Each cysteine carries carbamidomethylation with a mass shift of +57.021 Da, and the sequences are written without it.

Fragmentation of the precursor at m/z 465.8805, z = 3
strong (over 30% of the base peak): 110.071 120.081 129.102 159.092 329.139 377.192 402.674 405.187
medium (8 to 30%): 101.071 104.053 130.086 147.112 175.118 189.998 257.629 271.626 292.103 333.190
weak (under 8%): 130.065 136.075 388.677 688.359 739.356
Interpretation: HN(-nh3)GLHDFMQWK (prob. 0.70); alternatively another sequence or form (prob. 0.30)
Observed mass: 1394.620 Da
What each peak is: 101.07 is imm Q, 104.05 is imm M, 110.07 is imm H, 120.08 is imm F, 129.10 is y1-H2O, 130.09 is y1-NH3, 147.11 is y1, 159.09 is imm W, 271.63 is b5++, 292.10 is b3, 329.14 is b6++, 333.19 is y2, 377.19 is a4, 402.67 is b7++, 405.19 is b4, 739.36 is y5

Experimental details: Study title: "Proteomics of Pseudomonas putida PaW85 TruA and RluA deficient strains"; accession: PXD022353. Sample species: Pseudomonas putida KT2440. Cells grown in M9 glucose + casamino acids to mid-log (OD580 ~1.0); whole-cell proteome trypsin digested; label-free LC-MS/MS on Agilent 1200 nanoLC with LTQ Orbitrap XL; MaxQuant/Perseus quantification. Recorded for this sample: strain: PaW85 (KT2440 isogenic); material: whole cells; genotype: truA deletion; medium: M9 glucose + casamino acids; time: mid-log phase. The protease used was trypsin. The mass spectrometer was LTQ Orbitrap XL.